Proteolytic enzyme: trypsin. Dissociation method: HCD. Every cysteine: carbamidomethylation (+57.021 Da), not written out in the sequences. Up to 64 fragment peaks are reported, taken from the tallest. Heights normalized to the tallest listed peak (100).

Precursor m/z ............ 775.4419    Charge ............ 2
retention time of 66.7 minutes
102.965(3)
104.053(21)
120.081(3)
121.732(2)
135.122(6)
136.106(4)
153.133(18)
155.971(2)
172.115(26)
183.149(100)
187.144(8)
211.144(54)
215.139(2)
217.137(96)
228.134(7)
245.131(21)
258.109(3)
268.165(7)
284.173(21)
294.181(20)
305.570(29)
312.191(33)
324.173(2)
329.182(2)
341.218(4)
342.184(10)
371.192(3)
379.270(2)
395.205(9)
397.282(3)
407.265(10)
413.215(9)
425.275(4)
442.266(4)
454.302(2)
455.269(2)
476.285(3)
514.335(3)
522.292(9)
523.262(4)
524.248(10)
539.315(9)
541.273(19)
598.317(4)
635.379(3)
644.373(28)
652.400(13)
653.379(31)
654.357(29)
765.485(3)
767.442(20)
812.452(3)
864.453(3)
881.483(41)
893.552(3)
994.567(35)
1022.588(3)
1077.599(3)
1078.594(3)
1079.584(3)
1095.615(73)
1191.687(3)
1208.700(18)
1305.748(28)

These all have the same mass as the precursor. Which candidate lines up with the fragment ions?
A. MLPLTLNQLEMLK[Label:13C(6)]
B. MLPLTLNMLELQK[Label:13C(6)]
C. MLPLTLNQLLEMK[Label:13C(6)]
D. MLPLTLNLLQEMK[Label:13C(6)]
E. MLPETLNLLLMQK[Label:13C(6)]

Answer: D
Ion types: b and y; matched: 11 for A, 11 for B, 13 for C, 15 for D and 6 for E.

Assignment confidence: 99%
Fragment assignments:
- 183.149: internal-LP-CO
- 217.137: a2
- 1095.615: y9
- 211.144: internal-LP
- 881.483: y7
- 994.567: y8
- 312.191: internal-PLT
- 653.379: y11²⁺
- 654.357: y5
- 644.373: y11-H2O²⁺
- 1305.748: y11
- 104.053: Imm-M
- 245.131: b2
- 284.173: y2
- 767.442: y6
- 294.181: internal-PLT-H2O
- 541.273: y4
- 1208.700: y10
- 153.133: y1
- 652.400: internal-PLTLNL
- 524.248: y4-NH3
- 342.184: b3
- 395.205: y3-H2O
- 539.315: internal-PLTLN
- 413.215: y3
- 187.144: internal-LT-CO
- 228.134: internal-LN
- 135.122: y1-H2O
- 442.266: internal-LTLN
- 341.218: internal-LNL
- 523.262: y4-H2O
- 136.106: y1-NH3
- 425.275: internal-LPLT
- 864.453: y7-NH3
- 258.109: internal-QE
- 371.192: internal-LQE
- 1078.594: y9-NH3
- 1077.599: y9-H2O
- 1079.584: y9-NH3 M+1
- 329.182: internal-TLN
- 454.302: internal-LNLL
- 215.139: internal-LT
- 324.173: b3-H2O
- 455.269: b4